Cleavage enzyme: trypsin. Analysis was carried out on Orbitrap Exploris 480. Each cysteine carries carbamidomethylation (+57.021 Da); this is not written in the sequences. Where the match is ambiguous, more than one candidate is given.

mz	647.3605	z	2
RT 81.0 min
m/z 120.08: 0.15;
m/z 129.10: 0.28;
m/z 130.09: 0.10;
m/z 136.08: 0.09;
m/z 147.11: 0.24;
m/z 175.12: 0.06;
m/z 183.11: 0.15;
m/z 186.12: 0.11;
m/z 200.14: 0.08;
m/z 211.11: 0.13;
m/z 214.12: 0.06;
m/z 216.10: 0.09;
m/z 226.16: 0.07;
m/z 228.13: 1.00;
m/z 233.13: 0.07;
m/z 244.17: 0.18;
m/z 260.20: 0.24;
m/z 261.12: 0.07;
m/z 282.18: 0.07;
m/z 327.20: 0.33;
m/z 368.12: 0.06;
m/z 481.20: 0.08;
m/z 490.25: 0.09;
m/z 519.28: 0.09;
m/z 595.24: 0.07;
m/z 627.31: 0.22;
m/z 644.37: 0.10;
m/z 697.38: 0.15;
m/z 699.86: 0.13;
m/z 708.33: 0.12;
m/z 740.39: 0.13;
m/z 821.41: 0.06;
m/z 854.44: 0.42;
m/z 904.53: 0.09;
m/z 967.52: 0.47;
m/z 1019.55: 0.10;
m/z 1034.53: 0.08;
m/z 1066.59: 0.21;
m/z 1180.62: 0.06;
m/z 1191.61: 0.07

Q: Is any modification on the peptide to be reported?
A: Modifications to report: none.

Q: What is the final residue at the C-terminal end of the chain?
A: K, that is, lysine.

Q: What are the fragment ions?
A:
129.10: y1-H2O
130.09: y1-NH3
147.11: y1
186.12: internal-NV-CO
200.14: a2
211.11: b2-NH3
214.12: internal-NV
228.13: b2
260.20: y2
327.20: b3
368.12: internal-HDD
481.20: internal-LHDD
490.25: y4
627.31: y5
740.39: y6
854.44: y7
967.52: y8
1034.53: b9
1066.59: y9
1180.62: y10

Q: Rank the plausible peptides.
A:
  LNVINLHDDLK (confidence 0.99)

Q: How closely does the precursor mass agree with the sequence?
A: With a calculated m/z of 647.3617, the error comes to -1.9 ppm.

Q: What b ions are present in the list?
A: b2, b3 and b9.

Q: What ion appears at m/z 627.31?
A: mz=627.31; ion=y5; description=the last 5 residues (HDDLK), charge 1+

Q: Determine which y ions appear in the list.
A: y1, y2, y4, y5, y6, y7, y8, y9 and y10.